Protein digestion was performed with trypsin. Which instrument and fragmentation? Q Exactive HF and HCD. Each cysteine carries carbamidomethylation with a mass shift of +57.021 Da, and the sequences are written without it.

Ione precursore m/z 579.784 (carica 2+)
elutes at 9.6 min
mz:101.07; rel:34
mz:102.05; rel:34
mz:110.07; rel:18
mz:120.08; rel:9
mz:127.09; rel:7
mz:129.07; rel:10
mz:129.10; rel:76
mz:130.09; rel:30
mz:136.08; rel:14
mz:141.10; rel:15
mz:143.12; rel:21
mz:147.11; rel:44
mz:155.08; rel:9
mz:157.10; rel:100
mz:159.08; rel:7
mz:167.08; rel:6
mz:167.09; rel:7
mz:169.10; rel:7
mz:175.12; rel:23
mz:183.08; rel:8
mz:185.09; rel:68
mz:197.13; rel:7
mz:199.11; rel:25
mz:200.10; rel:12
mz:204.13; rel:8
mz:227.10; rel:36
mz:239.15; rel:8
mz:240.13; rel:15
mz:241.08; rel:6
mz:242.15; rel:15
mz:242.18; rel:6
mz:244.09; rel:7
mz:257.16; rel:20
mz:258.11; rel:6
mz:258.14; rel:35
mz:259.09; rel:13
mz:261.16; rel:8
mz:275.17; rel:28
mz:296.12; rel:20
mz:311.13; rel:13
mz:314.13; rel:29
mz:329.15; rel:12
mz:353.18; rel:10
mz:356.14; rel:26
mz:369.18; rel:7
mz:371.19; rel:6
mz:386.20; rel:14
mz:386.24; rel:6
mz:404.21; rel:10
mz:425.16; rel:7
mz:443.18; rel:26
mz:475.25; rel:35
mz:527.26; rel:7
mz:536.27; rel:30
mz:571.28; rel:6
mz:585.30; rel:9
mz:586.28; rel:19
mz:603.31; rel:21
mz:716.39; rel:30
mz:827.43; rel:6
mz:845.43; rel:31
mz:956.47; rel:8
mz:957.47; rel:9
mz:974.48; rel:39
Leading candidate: SPEEIQAEQK, 99%
PTMs: none | Chemical formula: C48H79N13O20 | Theoretical neutral mass: 1157.5564 Da | Matched intensity: 82% | Backbone bonds with an ion: 9 of 9 | Stretches of unproven order: none
Peak labels: 147.11 (y1) | 275.17 (y2) | 404.21 (y3) | 475.25 (y4) | 603.31 (y5) | 716.39 (y6) | 845.43 (y7) | 974.48 (y8) | 536.27 (y9²⁺) | 185.09 (b2) | 314.13 (b3) | 443.18 (b4) | 129.10 (y1-H2O) | 130.09 (y1-NH3) | 257.16 (y2-H2O) | 258.14 (y2-NH3) | 386.20 (y3-H2O) | 585.30 (y5-H2O) | 586.28 (y5-NH3) | 827.43 (y7-H2O) | 956.47 (y8-H2O) | 527.26 (y9-H2O²⁺) | 167.08 (b2-H2O) | 296.12 (b3-H2O) | 425.16 (b4-H2O) | 157.10 (a2) | 571.28 (precursor-NH3²⁺) | 199.11 (PE-CO internal) | 200.10 (QA internal) | 227.10 (PE internal) | 241.08 (EE-H2O internal) | 242.15 (IQ internal) | 258.11 (EQ internal) | 259.09 (EE internal) | 311.13 (QAE-H2O internal) | 329.15 (QAE internal) | 353.18 (EIQ-H2O internal) | 356.14 (PEE internal) | 371.19 (EIQ internal) | 101.07 (imm Q) | 102.05 (imm E) | 957.47 (y8-H2O isotope)